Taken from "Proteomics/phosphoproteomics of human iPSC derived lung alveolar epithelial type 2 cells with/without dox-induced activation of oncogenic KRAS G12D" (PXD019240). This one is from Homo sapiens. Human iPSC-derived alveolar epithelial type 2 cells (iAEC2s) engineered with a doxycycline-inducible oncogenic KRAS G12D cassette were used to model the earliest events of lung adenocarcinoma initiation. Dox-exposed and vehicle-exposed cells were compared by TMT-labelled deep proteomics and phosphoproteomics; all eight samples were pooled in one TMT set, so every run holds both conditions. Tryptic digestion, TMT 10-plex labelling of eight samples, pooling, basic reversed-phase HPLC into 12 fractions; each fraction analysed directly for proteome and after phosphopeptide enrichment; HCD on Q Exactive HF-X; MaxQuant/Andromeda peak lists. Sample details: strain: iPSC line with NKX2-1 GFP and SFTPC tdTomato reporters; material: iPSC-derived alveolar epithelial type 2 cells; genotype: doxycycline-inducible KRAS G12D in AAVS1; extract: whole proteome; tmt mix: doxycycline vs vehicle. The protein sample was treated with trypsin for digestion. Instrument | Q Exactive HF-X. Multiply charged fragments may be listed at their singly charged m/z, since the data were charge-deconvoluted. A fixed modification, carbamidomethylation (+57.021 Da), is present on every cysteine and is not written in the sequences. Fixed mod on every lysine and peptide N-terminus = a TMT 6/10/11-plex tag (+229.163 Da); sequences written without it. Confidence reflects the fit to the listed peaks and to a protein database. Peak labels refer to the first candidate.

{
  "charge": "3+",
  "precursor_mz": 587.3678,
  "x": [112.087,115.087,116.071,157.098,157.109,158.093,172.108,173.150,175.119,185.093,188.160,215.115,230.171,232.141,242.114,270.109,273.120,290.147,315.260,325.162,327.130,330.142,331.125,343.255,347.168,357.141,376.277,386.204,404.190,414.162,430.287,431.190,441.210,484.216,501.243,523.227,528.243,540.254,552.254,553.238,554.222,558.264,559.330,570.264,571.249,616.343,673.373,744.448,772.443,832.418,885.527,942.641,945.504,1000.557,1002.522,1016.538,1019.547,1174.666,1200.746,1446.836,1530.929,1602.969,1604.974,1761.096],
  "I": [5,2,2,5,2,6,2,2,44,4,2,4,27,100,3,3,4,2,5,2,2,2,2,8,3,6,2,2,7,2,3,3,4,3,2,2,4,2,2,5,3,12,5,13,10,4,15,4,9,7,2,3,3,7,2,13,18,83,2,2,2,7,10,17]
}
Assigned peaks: 376.277 (y1) | 343.255 (b1) | 942.641 (b4) | 673.373 (y4-NH3) | 315.260 (a1) | 230.171 (cleaved tag)
Candidates:
  LLKEAGEANK	high
Molecular formula: C70[13C]12H141N16[15N]3O22
Theoretical neutral mass: 1759.0812 Da
Precursor error: +0.2 ppm
Explained intensity: 11%
Cleavages seen: 3 of 9